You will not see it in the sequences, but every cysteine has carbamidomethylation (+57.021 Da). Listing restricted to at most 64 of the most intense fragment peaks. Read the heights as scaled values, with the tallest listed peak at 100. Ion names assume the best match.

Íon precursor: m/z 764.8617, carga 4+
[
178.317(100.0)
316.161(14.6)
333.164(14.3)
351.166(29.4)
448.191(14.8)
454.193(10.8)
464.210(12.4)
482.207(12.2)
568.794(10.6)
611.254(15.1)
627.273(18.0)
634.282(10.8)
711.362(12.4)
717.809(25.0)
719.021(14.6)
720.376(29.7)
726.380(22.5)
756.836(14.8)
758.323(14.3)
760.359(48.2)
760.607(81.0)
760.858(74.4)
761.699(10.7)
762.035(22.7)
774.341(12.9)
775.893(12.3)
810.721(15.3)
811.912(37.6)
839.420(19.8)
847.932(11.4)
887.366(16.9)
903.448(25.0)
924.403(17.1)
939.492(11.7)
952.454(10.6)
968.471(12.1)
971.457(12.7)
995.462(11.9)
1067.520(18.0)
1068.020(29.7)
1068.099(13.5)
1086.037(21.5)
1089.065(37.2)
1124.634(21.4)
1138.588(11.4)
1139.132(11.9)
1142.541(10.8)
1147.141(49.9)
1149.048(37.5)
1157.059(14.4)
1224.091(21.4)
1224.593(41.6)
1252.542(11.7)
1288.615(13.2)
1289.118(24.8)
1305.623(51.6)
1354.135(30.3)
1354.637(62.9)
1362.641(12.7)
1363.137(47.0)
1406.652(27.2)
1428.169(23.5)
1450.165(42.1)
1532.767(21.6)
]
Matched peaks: y4 464.210, y5 +Y 627.273, y6 +F 774.341, y14++ 811.912, y20++ 1157.059, z3 +SSR 333.164, z4 +D 448.191, z5 +Y 611.254, z6 +F 758.323, z7 +E 887.366, z12++ 711.362, z15++ +AGQ 839.420, z16++ +Q 903.448, z19++ +QAE 1067.520, z20++ +Y 1149.048, z23++ +AAH 1288.615, z24++ +M 1354.135, b8++ 454.193, b13++ 717.809, b18++ 971.457, b21+++ +VIE 761.699, b22+++ +F 810.721, b24++ +YD 1354.637, c3 +EGF 351.166, c4 +M 482.207, c8 924.403, c11 +QAE 1252.542, c20++ 1086.037, c22++ +EF 1224.091, c23++ +Y 1305.623, c24++ +D 1363.137, c25++ +S 1406.652, c26++ +S 1450.165, parent-H2O++++ 760.359, parent-NH3++++ 760.607, parent-NH3++++ isotope 760.858, b21+++ isotope 762.035, z19++ isotope 1068.020, c22++ isotope 1224.593, z23++ isotope 1289.118
Leading candidate: EGFMAAHYQAEQAGQKPPVIEFYDSSR (99%)
Modifications: none
Elemental formula: C136H198N36O43S
Monoisotopic mass: 3055.4134 Da
Intensity explained: 68%
Backbone bonds with an ion: 16 of 26
Order not shown by the fragments: E1-F3, A5-H7, Q9-E11, G14-Q15, K16-P18, V19-I20

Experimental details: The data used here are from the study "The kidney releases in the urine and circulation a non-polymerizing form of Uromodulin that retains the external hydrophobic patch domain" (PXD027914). Sample conditions: organism: Homo sapiens; method: Orbitrap Fusion Lumos, trypsin digest, EThcD. Enzymatic digestion was performed using trypsin. Fragmentation | EThcD.